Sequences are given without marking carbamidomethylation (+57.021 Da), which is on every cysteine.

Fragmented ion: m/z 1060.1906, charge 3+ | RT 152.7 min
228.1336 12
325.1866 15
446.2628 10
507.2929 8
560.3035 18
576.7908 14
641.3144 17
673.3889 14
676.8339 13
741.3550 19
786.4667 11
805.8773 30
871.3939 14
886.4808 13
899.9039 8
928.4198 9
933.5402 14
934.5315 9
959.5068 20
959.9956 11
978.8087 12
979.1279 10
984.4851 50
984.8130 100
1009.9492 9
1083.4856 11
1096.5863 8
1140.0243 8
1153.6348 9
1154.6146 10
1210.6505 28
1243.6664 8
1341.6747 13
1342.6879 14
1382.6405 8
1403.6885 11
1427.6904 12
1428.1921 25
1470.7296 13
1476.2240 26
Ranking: {"NLPPQALIEHHEEAEEMGGYFIINGIEK": "90%"}
Mass error: +1.8 ppm
Bond coverage: 12 of 27
Measured neutral mass: 3177.550 Da
Assignments: 228.1336 b2+, 325.1866 b3+, 446.2628 y4+, 507.2929 int PPQAL, 560.3035 y5+, 673.3889 y6+, 786.4667 y7+, 933.5402 y8+, 959.5068 b9-NH3+, 984.4851 y26+++, 984.8130 y26+++ isotope, 1096.5863 y9+, 1153.6348 y10+, 1210.6505 y11+, 1341.6747 y12+, 1342.6879 y12+ isotope, 1427.6904 y25++, 1428.1921 y25++ isotope, 1470.7296 y13+, 1476.2240 y26++

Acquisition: Sample organism: Homo sapiens. Experimental condition: strain: LoVo. The protease used was trypsin. The spectra were recorded with HCD fragmentation.